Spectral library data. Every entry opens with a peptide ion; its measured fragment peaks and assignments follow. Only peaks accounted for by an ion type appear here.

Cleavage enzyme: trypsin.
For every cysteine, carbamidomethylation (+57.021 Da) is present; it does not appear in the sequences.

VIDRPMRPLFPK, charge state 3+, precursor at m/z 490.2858
120.081 30 imm. F
129.102 33 y1-H2O+
130.086 10 y1-NH3+
147.112 21 y1+
185.164 19 a2+
213.160 6 b2+
226.154 11 y2-H2O+
244.165 23 y2+
381.224 4 y9+++
434.744 7 b7++
539.812 33 b9++
562.822 5 y9-NH3++
571.335 7 y9++
613.346 100 b10++
620.338 9 y10-NH3++
628.846 7 y10++
676.385 4 y11-H2O++
676.876 8 y11-NH3++
685.392 18 y11++
Reliability: very strong, 99%

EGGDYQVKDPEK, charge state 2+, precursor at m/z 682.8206
129.102 49 y1-H2O+
130.087 21 y1-NH3+
136.076 17 imm. Y
147.113 41 y1+
169.061 5 b2-H2O+
199.108 6 internal-PE-CO
227.102 18 internal-PE
258.146 7 y2-H2O+
276.156 9 y2+
292.130 7 internal-YQ
341.108 16 b4-H2O+
359.119 6 b4+
373.208 100 y3+
488.235 13 y4+
503.765 6 y8++
504.174 10 b5-H2O+
616.326 27 y5+
632.234 7 b6-H2O+
673.811 33 precursor-H2O++
715.396 20 y6+
731.300 6 b7-H2O+
826.429 8 y7-NH3+
974.419 25 b9-H2O+
992.430 30 b9+
1006.527 9 y8+
Reliability: very strong, 99%

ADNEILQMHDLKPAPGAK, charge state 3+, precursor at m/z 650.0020
147.112 56 y1+
159.076 31 a2+
187.072 35 b2+
200.138 27 y2-H2O+
201.123 40 y2-NH3+
226.118 26 internal-APG
301.113 21 b3+
357.176 21 internal-NEI
372.225 62 y4+
430.154 28 b4+
517.296 21 y10++
540.314 73 y6+
582.809 21 y11++
638.329 46 y12-NH3++
646.839 30 y12++
703.385 100 y13++
759.928 66 y14++
837.426 41 b15++
881.471 35 y16++
896.516 28 y9+
1033.567 19 y10+
Reliability: very strong, 99%

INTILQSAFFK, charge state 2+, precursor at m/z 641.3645
101.071 2 imm. Q
120.081 29 imm. F
129.102 14 y1-H2O+
130.086 8 y1-NH3+
147.113 20 y1+
187.145 20 internal-TI-CO
188.103 5 internal-NT-CO
197.129 7 internal-TI-H2O
198.088 6 internal-NT-H2O
200.139 14 a2+
211.108 25 b2-NH3+
215.139 13 internal-TI
216.098 16 internal-NT
228.134 73 b2+
242.150 7 internal-LQ
294.180 19 y2+
301.188 4 a3+
306.146 6 internal-SAF
311.171 48 b3-H2O+
312.152 3 b3-NH3+
329.182 56 b3+
424.255 14 b4-H2O+
441.249 21 y3+
442.261 10 b4+
512.286 14 y4+
518.796 2 y9-H2O++
575.818 10 y10-H2O++
599.318 32 y5+
709.365 8 y6-H2O+
710.355 18 y6-NH3+
727.376 32 y6+
823.441 7 y7-NH3+
840.461 100 y7+
953.546 32 y8+
1054.593 49 y9+
1150.622 2 y10-H2O+
1151.611 6 y10-NH3+
1168.634 17 y10+
Reliability: very strong, 99%